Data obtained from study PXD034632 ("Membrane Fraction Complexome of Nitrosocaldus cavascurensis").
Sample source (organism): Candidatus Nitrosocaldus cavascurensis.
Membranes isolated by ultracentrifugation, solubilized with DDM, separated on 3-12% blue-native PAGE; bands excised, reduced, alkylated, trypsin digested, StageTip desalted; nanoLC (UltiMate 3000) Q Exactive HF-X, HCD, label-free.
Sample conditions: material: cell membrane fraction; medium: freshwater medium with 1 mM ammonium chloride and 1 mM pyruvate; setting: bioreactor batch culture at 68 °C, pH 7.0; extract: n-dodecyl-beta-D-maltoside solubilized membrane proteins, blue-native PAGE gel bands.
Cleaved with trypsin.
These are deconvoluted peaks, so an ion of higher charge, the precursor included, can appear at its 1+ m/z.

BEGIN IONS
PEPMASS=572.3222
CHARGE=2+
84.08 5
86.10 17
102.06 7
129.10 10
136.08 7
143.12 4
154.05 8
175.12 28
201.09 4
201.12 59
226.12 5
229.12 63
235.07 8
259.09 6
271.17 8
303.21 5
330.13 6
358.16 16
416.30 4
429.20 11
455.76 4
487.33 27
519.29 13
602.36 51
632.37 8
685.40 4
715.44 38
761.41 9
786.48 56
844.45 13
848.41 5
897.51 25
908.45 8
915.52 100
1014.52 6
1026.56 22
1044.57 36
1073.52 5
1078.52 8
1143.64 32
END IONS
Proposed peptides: {"VEEAIDALKR": "very strong"}
Mods: none; Molecular formula: C49H86N14O17; Calculated monoisotopic mass: 1142.6295 Da; Error: +0.3 ppm; Protein match: TPR repeat protein (NCAV_0407, A0A2K5APM4); Residues: 161-170; Measured neutral mass: 1142.630 Da
Peak identities:
m/z 915.52: y8+
m/z 229.12: b2+
m/z 201.12: a2+
m/z 786.48: y7+
m/z 602.36: y5+
m/z 715.44: y6+
m/z 1044.57: y9+
m/z 1143.64: precursor+
m/z 175.12: y1+
m/z 487.33: y4+
m/z 897.51: y8-H2O+
m/z 1026.56: y9-H2O+
m/z 86.10: imm(L/I)
m/z 358.16: b3+
m/z 429.20: b4+
m/z 102.06: imm(E)
m/z 330.13: internal EEA
m/z 259.09: internal EE
m/z 84.08: imm(K-NH3)
m/z 303.21: y2+
m/z 416.30: y3+
m/z 201.09: internal EA